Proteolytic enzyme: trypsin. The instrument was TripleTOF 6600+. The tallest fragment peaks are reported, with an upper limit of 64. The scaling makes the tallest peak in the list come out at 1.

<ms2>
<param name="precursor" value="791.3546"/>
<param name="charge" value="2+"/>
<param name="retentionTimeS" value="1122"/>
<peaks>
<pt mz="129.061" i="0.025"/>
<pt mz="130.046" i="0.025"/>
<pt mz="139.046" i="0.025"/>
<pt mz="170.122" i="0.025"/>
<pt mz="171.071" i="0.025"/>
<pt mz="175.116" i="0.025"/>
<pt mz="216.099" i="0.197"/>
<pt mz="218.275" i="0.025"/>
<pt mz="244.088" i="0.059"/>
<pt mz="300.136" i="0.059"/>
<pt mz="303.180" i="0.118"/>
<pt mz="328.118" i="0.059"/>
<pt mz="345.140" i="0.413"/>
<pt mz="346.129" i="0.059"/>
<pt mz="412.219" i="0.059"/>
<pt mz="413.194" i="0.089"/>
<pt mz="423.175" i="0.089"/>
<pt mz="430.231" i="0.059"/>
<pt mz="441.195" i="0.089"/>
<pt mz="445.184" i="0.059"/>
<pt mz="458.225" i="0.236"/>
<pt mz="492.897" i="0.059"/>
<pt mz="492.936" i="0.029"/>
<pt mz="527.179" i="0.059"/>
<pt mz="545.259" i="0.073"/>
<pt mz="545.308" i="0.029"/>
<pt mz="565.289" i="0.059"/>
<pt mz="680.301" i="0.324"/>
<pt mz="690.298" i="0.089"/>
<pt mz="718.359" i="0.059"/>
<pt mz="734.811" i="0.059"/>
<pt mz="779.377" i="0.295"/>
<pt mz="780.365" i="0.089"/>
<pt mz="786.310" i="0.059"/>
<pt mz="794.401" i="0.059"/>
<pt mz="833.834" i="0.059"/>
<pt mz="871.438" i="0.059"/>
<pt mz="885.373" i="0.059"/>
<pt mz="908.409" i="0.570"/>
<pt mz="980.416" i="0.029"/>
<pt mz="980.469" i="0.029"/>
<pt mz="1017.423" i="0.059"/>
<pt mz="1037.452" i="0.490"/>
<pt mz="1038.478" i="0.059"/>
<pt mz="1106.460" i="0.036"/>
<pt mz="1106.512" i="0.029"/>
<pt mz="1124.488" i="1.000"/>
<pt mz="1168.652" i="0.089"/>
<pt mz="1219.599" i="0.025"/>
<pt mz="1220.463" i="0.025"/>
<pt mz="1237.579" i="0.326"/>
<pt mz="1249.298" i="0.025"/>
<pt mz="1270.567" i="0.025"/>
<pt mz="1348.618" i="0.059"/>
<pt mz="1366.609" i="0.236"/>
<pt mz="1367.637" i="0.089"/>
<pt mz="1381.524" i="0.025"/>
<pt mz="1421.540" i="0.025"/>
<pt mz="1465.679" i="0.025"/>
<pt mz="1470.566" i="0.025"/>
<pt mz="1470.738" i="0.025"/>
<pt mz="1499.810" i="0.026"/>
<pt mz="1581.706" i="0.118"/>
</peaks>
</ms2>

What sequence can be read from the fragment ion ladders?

The precursor m/z of 791.3546 at charge 2+ translates to a neutral mass of 1580.695 Da.

The y ladder begins at 19.018 (water plus a proton) and is read from the C-terminus:
y1 175.116: +156.098 = R
y2 303.180: +128.064 = Q
y 680.301: +377.121 = an unresolved gap
y 779.377: +99.076 = V
y 908.409: +129.032 = E
y 1037.452: +129.043 = E
y 1124.488: +87.036 = S
y 1237.579: +113.091 = L/I
y 1366.609: +129.030 = E
MH+ minus the last y ion: 215.09 = possibly N + T, or Q + S (order not shown)

b series, reading in from the N-terminus, initial value a proton (1.007):
b2 216.099: +215.092 = possibly N + T, or Q + S (order not shown)
b3 345.140: +129.041 = E
b4 458.225: +113.085 = L/I
b5 545.259: +87.034 = S
b 1017.423: +472.164 = an unresolved gap

Given the precursor mass, the b ion at 1017.423 and the y ion at 680.301 break bonds that are 115.01 apart: D
Given the precursor mass, the b ion at 1017.423 and the y ion at 303.180 break bonds that are 262.11 apart: possibly D + F (order not shown)

So far the sequence reads <215.092>ELSEEVD<262.11>QR, with masses in place of the unread parts. L is written for L/I.

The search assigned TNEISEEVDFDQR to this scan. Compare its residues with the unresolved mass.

215.092 Da is TN, whose residues add up to 215.091.
262.11 Da is FD, whose residues add up to 262.095.
The peptide's calculated mass is 1580.695 Da.

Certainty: 99%
Labelled peaks: y9 = 1124.488, y7 = 908.409, y8 = 1037.452, b3 = 345.140, y10 = 1237.579, y5 = 680.301, y6 = 779.377, b4 = 458.225, y11 = 1366.609, b2 = 216.099, y2 = 303.180, p = 1581.706, b4-NH3 = 441.195, b5 = 545.259, b3-NH3 = 328.118, a4 = 430.231, b7-NH3 = 786.310, b8-NH3 = 885.373, b9 = 1017.423, y11-H2O = 1348.618, y9-H2O = 1106.460, y1 = 175.116